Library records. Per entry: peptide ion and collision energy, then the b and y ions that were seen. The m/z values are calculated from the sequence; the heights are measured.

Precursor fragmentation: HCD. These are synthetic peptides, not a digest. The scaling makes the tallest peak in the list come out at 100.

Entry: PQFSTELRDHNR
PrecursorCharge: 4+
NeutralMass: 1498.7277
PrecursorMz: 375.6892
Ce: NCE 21
peak_mz: [175.119, 213.614, 226.119, 270.816, 289.162, 313.830, 347.513, 349.178, 373.187, 376.523, 404.532, 405.720, 425.546, 426.221, 460.219, 468.232, 470.241, 520.765, 537.764, 541.248, 561.267, 564.281, 637.815, 690.309]
I: [3, 9, 32, 38, 12, 4, 10, 11, 24, 6, 5, 90, 18, 14, 15, 2, 100, 56, 7, 1, 5, 55, 3, 3]
ann: ["y1", "y3++", "b2", "y6+++", "y2", "y7+++", "y8+++", "y5++", "b3", "y9+++", "b10+++", "y6++", "y10+++", "y3", "b4", "y11+++", "y7++", "y8++", "b9++", "y4", "b5", "y9++", "y10++", "b6"]

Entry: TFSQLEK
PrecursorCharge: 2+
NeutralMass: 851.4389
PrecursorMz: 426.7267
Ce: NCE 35
peak_mz: [147.113, 249.123, 276.155, 389.239, 517.298, 604.330, 751.398]
I: [40, 15, 18, 31, 8, 100, 18]
ann: ["y1", "b2", "y2", "y3", "y4", "y5", "y6"]

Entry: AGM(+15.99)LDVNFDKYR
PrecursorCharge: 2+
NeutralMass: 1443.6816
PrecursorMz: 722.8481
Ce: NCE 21
peak_mz: [175.119, 276.101, 338.182, 389.185, 466.277, 504.212, 585.301, 603.281, 658.819, 687.330, 728.373, 842.416, 941.484, 979.419, 1056.511, 1169.595]
I: [69, 63, 10, 18, 63, 58, 37, 37, 62, 38, 11, 92, 100, 51, 92, 46]
ann: ["y1", "b3", "y2", "b4", "y3", "b5", "y9++", "b6", "y10++", "y11++", "y5", "y6", "y7", "b9", "y8", "y9"]

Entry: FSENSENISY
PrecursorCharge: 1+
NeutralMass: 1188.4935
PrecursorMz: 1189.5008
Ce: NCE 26
peak_mz: [235.108, 269.113, 364.150, 382.197, 478.193, 496.240, 565.225, 625.283, 694.268, 712.315, 808.311, 826.358, 921.395, 955.400, 1008.427, 1042.432]
I: [2, 3, 3, 1, 15, 2, 13, 3, 19, 4, 41, 4, 100, 5, 17, 1]
ann: ["b2", "y2", "b3", "y3", "b4", "y4", "b5", "y5", "b6", "y6", "b7", "y7", "b8", "y8", "b9", "y9"]